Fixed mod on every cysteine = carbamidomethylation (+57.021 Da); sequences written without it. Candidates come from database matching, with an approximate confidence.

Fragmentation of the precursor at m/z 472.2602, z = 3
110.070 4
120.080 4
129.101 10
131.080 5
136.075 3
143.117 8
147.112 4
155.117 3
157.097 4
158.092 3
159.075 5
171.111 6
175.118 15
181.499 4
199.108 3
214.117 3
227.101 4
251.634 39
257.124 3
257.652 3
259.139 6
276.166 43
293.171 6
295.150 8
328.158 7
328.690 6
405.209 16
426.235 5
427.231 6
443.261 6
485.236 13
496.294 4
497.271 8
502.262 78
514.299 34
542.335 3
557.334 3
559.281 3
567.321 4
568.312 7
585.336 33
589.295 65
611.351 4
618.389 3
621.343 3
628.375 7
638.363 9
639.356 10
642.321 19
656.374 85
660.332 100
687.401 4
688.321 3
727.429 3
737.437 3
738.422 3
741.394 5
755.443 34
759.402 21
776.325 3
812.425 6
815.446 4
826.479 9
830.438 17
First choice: KTVNAAAVASPETR
Conf.: 99%
Modified residues: none | Molecular formula: C59H103N19O21 | Calculated monoisotopic mass: 1413.7576 Da | Explained intensity: 89% | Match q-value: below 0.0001 | Protein: Calcium-dependent protein kinase 1 (CDPK2A, S8F5F3) | Species: Toxoplasma gondii
Peak assignments:
mz,ion
131.080,int. AS-CO
143.117,int. AV-CO
158.092,y_1-NH3
159.075,int. AS
171.111,int. AV
175.118,y_1
199.108,int. PE-CO
214.117,int. VN
227.101,int. PE
251.634,y_4++
257.124,int. NAA
257.652,b_5++
259.139,y_2-NH3
276.166,y_2
293.171,b_6++
295.150,y_5++
328.690,b_7++
405.209,y_3
426.235,b_4-NH3
443.261,b_4
485.236,y_4-NH3
496.294,b_5-H2O
497.271,b_5-NH3
502.262,y_4
514.299,b_5
567.321,b_6-H2O
568.312,b_6-NH3
585.336,b_6
589.295,y_5
628.375,a_7
638.363,b_7-H2O
642.321,y_6-H2O
656.374,b_7
660.332,y_6
737.437,b_8-H2O
738.422,b_8-NH3
741.394,y_7-H2O
755.443,b_8
759.402,y_7
812.425,y_8-H2O
826.479,b_9
830.438,y_8

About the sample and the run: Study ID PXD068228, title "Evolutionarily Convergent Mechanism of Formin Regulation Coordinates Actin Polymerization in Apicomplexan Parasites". Organism: Toxoplasma gondii ME49. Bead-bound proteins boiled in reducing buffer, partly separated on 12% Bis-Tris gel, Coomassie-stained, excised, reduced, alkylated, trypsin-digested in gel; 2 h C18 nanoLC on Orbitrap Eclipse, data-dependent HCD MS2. Experimental condition: strain: ME49; extract: in-gel tryptic digest. Digestion was done with trypsin. Recorded on Orbitrap Eclipse.